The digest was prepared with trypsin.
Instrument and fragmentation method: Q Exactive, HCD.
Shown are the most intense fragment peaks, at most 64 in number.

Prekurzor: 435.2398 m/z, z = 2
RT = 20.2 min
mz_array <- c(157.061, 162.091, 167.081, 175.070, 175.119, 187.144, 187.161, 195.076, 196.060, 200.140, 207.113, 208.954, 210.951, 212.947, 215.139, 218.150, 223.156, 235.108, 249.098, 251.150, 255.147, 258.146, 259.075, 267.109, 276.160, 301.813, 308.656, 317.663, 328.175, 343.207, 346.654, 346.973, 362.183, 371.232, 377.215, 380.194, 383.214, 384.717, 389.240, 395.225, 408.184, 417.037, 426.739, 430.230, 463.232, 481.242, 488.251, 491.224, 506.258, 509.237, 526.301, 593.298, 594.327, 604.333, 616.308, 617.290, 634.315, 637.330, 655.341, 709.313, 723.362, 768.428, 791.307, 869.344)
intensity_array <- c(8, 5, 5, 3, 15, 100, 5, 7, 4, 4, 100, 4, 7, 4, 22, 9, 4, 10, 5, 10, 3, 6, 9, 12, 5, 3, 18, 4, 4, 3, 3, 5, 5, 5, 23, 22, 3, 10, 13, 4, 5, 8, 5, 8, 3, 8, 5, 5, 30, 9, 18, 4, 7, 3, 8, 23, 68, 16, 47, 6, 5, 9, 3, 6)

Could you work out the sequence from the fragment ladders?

With a charge of 2+, the precursor at m/z 435.2398 amounts to 868.465 Da as a neutral molecule.

y series, read from the C-terminus, beginning at water plus a proton (19.018):
y(n) 389.240: +370.222 = residues not identified by this step
y(n) 526.301: +137.061 = H
y(n) 655.341: +129.040 = E
y(n) 768.428: +113.087 = L/I
The whole peptide (MH+) lies 101.04 above the last y ion, matching T

b series read N-terminus first; origin at a proton (1.007):
b2 215.139: +214.132 = a gap that could be L/I + T
b4 481.242: +266.103 = a gap that could be E + H
b5 594.327: +113.085 = L/I
b6 723.362: +129.035 = E
Subtracting water and the last b ion from MH+: 128.10 = K

With a calculated mass of 868.465 Da, TLEHIEK is the matched peptide. The masses do not tell L from I, so that choice is not read from the ladders.

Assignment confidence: very strong, 99%
Assigned peaks: a2 (187.144), y5 (655.341), b2 (215.139), internal-LEH (380.194), y4 (526.301), y5-H2O (637.330), y3 (389.240), y6^2 (384.717), y6 (768.428), internal-EHIE (509.237), b4 (481.242), b5 (594.327), y2-H2O (258.146), y3-H2O (371.232), internal-LEH-H2O (362.183), b6 (723.362), y5^2 (328.175), b4-H2O (463.232)